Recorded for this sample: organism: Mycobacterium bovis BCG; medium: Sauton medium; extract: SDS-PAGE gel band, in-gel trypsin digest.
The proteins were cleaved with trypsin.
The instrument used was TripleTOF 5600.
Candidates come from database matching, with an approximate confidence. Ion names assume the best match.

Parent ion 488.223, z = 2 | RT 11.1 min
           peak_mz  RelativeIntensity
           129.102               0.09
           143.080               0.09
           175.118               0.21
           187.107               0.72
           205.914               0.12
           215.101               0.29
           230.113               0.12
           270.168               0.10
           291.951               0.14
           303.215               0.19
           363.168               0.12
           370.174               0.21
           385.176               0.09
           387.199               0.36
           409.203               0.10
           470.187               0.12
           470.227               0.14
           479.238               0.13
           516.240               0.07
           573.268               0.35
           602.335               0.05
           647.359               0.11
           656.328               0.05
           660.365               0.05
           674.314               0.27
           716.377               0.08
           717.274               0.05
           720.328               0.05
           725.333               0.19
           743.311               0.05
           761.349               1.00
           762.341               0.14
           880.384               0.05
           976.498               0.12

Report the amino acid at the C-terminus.
Residue: arginine (R).

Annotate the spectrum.
m/z 175.118: y1
m/z 387.199: y3
m/z 516.240: y4
m/z 573.268: y5
m/z 674.314: y6
m/z 761.349: y7
m/z 215.101: b2
m/z 370.174: y3-17
m/z 743.311: y7-18
m/z 385.176: b4-18
m/z 187.107: a2
m/z 762.341: y7 M+1

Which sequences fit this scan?
* DVSTGEPDR	99%

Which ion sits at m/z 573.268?
m/z 573.268 is assigned as y5, that is, the last 5 residues (GEPDR), charge 1+.